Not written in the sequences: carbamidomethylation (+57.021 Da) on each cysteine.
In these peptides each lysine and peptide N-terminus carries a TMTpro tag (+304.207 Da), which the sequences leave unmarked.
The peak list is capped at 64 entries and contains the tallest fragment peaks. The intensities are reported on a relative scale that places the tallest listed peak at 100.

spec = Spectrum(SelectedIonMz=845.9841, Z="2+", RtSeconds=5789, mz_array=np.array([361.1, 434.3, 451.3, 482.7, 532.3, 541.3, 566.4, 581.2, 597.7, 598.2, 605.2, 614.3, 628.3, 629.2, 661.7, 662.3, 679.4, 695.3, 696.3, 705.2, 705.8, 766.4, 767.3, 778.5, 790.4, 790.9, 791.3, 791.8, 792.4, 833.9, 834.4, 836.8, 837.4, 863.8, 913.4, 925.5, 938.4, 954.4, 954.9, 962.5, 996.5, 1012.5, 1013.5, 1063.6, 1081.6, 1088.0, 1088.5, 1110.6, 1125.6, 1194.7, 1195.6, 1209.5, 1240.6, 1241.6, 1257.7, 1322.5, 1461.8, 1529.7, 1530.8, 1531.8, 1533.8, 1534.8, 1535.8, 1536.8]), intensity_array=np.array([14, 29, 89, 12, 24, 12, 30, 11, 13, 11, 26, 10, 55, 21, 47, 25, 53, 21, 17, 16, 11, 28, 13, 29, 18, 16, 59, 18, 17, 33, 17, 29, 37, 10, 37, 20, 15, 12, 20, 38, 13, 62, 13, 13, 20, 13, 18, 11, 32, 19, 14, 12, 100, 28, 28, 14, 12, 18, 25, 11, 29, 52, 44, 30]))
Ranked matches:
#1 EFNAFVLDK (prob. 0.99)
Modifications: only the fixed ones
Molecular formula: C67[13C]14H125N13[15N]4O21
Theoretical neutral mass: 1689.9587 Da
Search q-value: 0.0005
Protein match: Periodic tryptophan protein 2 homolog (PWP2, Q15269)
Protein's organism: Homo sapiens
Fragment matches:
451.3,y1
566.4,y2
679.4,y3
778.5,y4
925.5,y5
996.5,y6
1110.6,y7
1257.7,y8
434.3,b1
581.2,b2
695.3,b3
766.4,b4
913.4,b5
1012.5,b6
1125.6,b7
1240.6,b8
837.4,precursor-18^2
767.3,b4 iso1
1013.5,b6 iso1
1241.6,b8 iso1

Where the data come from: The sample material stems from Homo sapiens. Chemical proteomic (activity-based protein profiling) study of bicyclopyrrolidine acrylamide stereoprobes to find proteins they engage stereoselectively in human cancer cells, leading to a TRMT112 ligand that acts only in the METTL5 complex. These runs are fractions of one TMT multiplex from protein-directed ABPP in Ramos cells pretreated with non-alkyne competitors or DMSO and then with stereomatched alkyne probes. The sample was digested using trypsin. Tandem mass spectra were obtained by CID. Low-resolution MS/MS; allow 0.5 m/z on fragment masses.